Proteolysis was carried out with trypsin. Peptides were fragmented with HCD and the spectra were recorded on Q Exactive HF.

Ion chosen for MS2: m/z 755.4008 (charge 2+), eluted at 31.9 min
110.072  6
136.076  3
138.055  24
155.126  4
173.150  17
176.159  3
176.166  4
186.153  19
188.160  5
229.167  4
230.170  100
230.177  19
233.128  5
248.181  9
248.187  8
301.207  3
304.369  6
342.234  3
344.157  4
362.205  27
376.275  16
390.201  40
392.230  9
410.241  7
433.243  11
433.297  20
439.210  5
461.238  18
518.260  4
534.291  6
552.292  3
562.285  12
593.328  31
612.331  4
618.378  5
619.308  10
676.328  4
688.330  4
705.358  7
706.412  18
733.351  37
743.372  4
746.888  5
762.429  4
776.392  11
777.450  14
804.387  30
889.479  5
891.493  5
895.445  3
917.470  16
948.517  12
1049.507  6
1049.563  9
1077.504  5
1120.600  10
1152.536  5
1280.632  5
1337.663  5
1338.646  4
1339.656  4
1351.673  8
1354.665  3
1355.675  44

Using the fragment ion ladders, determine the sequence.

With a charge of 2+, the precursor at m/z 755.4008 amounts to 1508.787 Da as a neutral molecule.

In the y series, reading runs from the C-terminus and begins at water plus a proton (19.018):
y1 376.275: +357.257 = K(+229.16)
y2 433.297: +57.022 = G
y3 593.328: +160.031 = C(+57.02)
y4 706.412: +113.084 = L/I
y5 777.450: +71.038 = A
y6 891.493: +114.043 = N
y7 948.517: +57.024 = G
y8 1049.563: +101.046 = T
y9 1120.600: +71.037 = A
Mass difference, last y ion to MH+: 389.19 = C(+57.02) with the terminal +229.16

Here is the b series, read from the N-terminus and starting from a proton (1.007):
b1 390.201: +389.194 = C(+57.02) with the terminal +229.16
b2 461.238: +71.037 = A
b3 562.285: +101.047 = T
b4 619.308: +57.023 = G
b5 733.351: +114.043 = N
b6 804.387: +71.036 = A
b7 917.470: +113.083 = L/I
b8 1077.504: +160.034 = C(+57.02)
MH+ - H2O - last b ion: 414.28 = a gap consistent with G + K(+229.16)

The match is [TMT6plex]-C[Carbamidomethyl]ATGNALC[Carbamidomethyl]GK[TMT6plex] (calculated mass 1508.785 Da). The mass differences alone cannot distinguish L from I.

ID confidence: almost certain
Annotation:
- 376.275: y1+
- 433.297: y2+
- 593.328: y3+
- 706.412: y4+
- 777.450: y5+
- 891.493: y6+
- 948.517: y7+
- 1049.563: y8+
- 1120.600: y9+
- 390.201: b1+
- 461.238: b2+
- 562.285: b3+
- 619.308: b4+
- 733.351: b5+
- 804.387: b6+
- 917.470: b7+
- 1077.504: b8+
- 552.292: y9-NH3++
- 362.205: a1+
- 433.243: a2+
- 534.291: a3+
- 705.358: a5+
- 776.392: a6+
- 889.479: a7+
- 1049.507: a8+
- 746.888: p-NH3++
- 344.157: ATGN internal
- 230.170: intact tag